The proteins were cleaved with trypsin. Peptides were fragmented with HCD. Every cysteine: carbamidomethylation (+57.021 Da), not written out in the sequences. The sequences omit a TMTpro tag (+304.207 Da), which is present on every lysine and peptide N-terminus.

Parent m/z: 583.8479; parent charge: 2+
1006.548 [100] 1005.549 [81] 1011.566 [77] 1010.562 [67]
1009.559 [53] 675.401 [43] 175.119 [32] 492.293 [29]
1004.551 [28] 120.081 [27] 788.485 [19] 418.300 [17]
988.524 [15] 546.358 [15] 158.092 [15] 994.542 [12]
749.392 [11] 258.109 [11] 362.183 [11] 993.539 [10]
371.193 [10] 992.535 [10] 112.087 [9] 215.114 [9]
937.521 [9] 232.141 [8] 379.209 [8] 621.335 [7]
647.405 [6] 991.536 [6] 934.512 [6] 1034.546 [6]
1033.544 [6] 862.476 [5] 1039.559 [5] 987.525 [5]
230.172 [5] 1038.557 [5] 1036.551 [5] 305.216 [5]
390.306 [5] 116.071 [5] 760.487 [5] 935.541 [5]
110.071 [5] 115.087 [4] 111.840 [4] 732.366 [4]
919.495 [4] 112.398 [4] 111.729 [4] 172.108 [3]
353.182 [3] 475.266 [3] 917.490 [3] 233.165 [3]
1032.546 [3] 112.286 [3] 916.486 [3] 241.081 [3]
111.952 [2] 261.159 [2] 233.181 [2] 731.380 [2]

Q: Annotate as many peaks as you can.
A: 112.087 [imm R-NH3] | 120.081 [imm F] | 158.092 [y_1-NH3] | 175.119 [y_1] | 215.114 [y_2-NH3] | 232.141 [y_2] | 305.216 [cleaved tag] | 353.182 [int QEL-H2O] | 362.183 [y_3-NH3] | 371.193 [int QEL] | 379.209 [y_3] | 390.306 [a_1] | 418.300 [b_1] | 475.266 [y_4-NH3] | 492.293 [y_4] | 546.358 [b_2] | 621.335 [y_5] | 647.405 [a_3] | 675.401 [b_3] | 731.380 [y_6-H2O] | 732.366 [y_6-NH3] | 749.392 [y_6] | 760.487 [a_4] | 788.485 [b_4]

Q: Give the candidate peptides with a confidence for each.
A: LQELFGR (high)

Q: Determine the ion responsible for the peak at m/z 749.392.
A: The peak at m/z 749.392 is y_6: the last 6 residues (QELFGR), charge 1+.

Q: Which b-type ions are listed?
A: b1, b2, b3 and b4.